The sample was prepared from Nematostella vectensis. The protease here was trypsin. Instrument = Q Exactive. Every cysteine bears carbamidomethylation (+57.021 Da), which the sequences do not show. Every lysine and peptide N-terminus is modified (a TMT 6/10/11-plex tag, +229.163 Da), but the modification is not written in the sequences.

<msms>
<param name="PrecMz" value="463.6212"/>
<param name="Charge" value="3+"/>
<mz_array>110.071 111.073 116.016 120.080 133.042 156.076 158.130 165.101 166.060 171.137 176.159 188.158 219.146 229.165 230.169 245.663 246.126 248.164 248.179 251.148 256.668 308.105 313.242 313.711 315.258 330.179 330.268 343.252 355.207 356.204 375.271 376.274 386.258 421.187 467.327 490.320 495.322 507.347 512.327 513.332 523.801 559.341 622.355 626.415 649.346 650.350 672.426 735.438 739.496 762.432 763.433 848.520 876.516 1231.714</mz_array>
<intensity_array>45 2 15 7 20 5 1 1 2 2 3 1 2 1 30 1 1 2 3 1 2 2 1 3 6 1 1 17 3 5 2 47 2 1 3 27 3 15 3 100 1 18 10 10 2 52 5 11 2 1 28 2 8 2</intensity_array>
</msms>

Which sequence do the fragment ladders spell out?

For precursor m/z 463.6212 and charge 3+: neutral mass 1387.842 Da.

The y ladder begins at 19.018 (water plus a proton) and is read from the C-terminus:
y1 376.274: +357.256 = K(+229.16)
y2 513.332: +137.058 = H
y3 626.415: +113.083 = L/I
y4 739.496: +113.081 = L/I
MH+ exceeds the last y ion by 649.35, corresponding to a gap of unknown composition

Starting from a proton (1.007), the b series reads from the N-terminus:
b1 343.252: +342.245 = L/I with the terminal +229.16
b2 490.320: +147.068 = F
b3 650.350: +160.030 = C(+57.02)
b4 763.433: +113.083 = L/I
b5 876.516: +113.083 = L/I
End of the b ladder to MH+ - H2O: 494.32 = a gap that may be H + K(+229.16) (this step gives no order)

Spectrum assigned to IFCLIHK (calc. 1387.842 Da). The steps do not tell L from I, so the letters chosen there are not shown by the ladders.

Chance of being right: 0.99
Peak labels: [(376.274, "y1 +K"), (513.332, "y2 +H"), (626.415, "y3 +I"), (313.711, "y3++"), (739.496, "y4 +L"), (523.801, "y6++ +FC"), (343.252, "b1 +I"), (490.320, "b2 +F"), (650.350, "b3 +C"), (763.433, "b4 +L"), (876.516, "b5 +I"), (495.322, "y2-H2O"), (315.258, "a1"), (622.355, "a3"), (735.438, "a4"), (848.520, "a5"), (251.148, "internal IH"), (308.105, "internal FC"), (421.187, "internal FCL"), (110.071, "imm H"), (120.080, "imm F"), (133.042, "imm C(cam)"), (230.169, "tag ion"), (111.073, "imm H isotope")]